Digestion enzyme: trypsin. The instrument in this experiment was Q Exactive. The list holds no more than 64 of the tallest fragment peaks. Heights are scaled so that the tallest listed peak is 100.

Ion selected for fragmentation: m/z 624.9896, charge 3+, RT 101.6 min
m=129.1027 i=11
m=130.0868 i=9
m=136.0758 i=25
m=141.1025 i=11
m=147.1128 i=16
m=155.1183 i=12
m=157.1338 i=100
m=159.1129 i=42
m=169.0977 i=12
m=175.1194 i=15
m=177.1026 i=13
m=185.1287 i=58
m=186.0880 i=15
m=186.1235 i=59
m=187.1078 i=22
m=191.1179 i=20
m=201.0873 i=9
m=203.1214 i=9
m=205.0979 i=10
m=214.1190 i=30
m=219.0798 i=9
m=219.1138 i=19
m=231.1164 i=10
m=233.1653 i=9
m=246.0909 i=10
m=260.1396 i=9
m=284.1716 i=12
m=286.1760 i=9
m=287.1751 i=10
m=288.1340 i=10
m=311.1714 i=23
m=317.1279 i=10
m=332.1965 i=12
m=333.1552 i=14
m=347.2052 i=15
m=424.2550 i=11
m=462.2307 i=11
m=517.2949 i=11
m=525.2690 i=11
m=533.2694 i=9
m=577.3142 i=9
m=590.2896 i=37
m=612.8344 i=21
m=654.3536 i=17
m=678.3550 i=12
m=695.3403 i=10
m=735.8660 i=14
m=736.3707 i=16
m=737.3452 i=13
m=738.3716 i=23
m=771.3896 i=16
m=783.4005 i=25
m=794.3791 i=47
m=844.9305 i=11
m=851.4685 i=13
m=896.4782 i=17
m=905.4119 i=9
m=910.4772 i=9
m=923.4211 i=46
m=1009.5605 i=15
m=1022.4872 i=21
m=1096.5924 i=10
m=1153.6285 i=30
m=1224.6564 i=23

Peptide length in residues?
Residue count: 18.

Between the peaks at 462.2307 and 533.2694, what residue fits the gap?
The interval measures 71.0387 and matches alanine (A), residue mass 71.0371.

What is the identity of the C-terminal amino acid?
R, that is, arginine.

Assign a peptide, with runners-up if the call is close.
#1 NVVDPVNIVEGFGADTAR (99%)

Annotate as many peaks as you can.
a(2): 186.1235
y(8): 794.3791
y(9): 923.4211
y(6): 590.2896
b(2): 214.1190
int PVN: 311.1714
b(7): 738.3716
y(10): 1022.4872
y(1): 175.1194
y(3): 347.2052
int GFGA: 333.1552
b(8): 851.4685
int PVNI: 424.2550
y(4): 462.2307
b(5): 525.2690
y(5): 533.2694
y(9)-H2O: 905.4119
Probable second peptide in the scan: ALFANMAGSLIEHEQIK (3+), giving y(1) 147.1128, b(2) 185.1287, b(3) 332.1965, y(4) 517.2949, y(5) 654.3536, y(6) 783.4005, y(7) 896.4782, y(10) 1153.6285, y(11) 1224.6564